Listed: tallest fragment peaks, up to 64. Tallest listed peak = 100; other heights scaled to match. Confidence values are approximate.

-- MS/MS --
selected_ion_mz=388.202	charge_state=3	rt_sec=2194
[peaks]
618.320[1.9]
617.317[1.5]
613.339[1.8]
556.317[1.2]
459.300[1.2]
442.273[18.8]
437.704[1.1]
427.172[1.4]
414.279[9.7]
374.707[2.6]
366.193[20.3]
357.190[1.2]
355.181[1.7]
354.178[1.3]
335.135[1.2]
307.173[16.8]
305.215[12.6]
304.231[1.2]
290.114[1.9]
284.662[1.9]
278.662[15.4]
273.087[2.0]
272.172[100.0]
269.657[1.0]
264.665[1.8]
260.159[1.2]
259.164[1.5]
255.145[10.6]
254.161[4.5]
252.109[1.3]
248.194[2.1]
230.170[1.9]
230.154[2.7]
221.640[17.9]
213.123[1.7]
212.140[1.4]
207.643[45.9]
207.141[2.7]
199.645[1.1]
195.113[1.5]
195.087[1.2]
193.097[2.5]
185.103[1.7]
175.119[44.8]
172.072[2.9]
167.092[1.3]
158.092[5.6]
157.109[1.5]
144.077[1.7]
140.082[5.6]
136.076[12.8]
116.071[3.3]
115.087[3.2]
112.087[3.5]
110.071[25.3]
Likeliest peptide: (tmtpro)-HNGYDPR [90%]
Modifications: a TMTpro tag on the N-terminus
Calculated monoisotopic mass: 1161.5852 Da
Intensity explained: 71%
Neutral mass: 1161.584 Da
Matched peaks: 110.071 = imm H; 112.087 = imm R-NH3; 136.076 = imm Y; 144.077 = int(NG-CO); 157.109 = y1-H2O; 158.092 = y1-NH3; 172.072 = int(NG); 175.119 = y1; 221.640 = b1++; 254.161 = y2-H2O; 255.145 = y2-NH3; 269.657 = b2-H2O++; 272.172 = y2; 278.662 = b2++; 305.215 = whole tag; 307.173 = b3++; 335.135 = int(NGY); 414.279 = a1; 437.704 = b5-NH3++; 442.273 = b1; 556.317 = b2; 613.339 = b3

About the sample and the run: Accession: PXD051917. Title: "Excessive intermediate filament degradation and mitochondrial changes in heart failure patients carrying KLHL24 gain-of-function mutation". In terms of species, the sample is from Homo sapiens. The peptides result from digestion with trypsin. Instrument = Orbitrap Exploris 480; fragmentation = HCD.